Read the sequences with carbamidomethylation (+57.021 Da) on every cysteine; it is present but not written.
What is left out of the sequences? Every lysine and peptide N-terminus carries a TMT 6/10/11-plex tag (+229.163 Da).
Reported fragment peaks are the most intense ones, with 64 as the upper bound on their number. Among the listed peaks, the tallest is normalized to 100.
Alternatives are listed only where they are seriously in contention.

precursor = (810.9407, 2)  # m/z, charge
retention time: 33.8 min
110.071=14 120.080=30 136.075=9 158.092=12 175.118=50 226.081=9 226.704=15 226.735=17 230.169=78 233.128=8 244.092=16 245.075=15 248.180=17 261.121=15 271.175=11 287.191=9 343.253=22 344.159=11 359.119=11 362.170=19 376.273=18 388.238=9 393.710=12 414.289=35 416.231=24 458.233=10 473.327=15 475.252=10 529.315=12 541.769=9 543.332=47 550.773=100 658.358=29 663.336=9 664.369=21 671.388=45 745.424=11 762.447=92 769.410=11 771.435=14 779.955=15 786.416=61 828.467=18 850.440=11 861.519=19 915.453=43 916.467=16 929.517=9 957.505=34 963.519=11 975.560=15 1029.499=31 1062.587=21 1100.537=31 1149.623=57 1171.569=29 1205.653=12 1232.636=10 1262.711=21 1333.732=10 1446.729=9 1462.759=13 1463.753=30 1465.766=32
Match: GEIELGEFQLTR (0.99)
Calculated mass: 1619.8722 Da
Intensity explained: 27%
Observed mass: 1619.867 Da
Residues the ladder does not order: F8-Q9, L10-T11
Ions assigned: 120.080 = immonium F, 158.092 = y1-NH3, 175.118 = y1, 230.169 = intact tag, 287.191 = b1, 388.238 = a2, 416.231 = b2, 529.315 = b3, 658.358 = b4, 664.369 = y5, 771.435 = b5, 828.467 = b6, 850.440 = y7, 929.517 = a7, 957.505 = b7, 963.519 = y8, 1205.653 = y10, 1232.636 = b9, 1446.729 = b11
Probable co-eluting peptide: LAEQDENAAISSNVPYTIIR [z=3] - 414.289 = b2, 543.332 = b3, 671.388 = b4, 762.447 = y6, 786.416 = b5, 861.519 = y7, 915.453 = b6, 975.560 = y8, 1029.499 = b7, 1062.587 = y9, 1100.537 = b8, 1149.623 = y10, 1171.569 = b9, 1262.711 = y11, 1333.732 = y12

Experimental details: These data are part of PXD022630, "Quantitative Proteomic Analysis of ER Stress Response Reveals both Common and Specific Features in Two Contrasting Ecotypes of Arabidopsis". Material from Arabidopsis thaliana was analysed. Experimental condition: material: whole seedlings. Protease for the digest: trypsin. MS instrument: Q Exactive | fragmentation: HCD.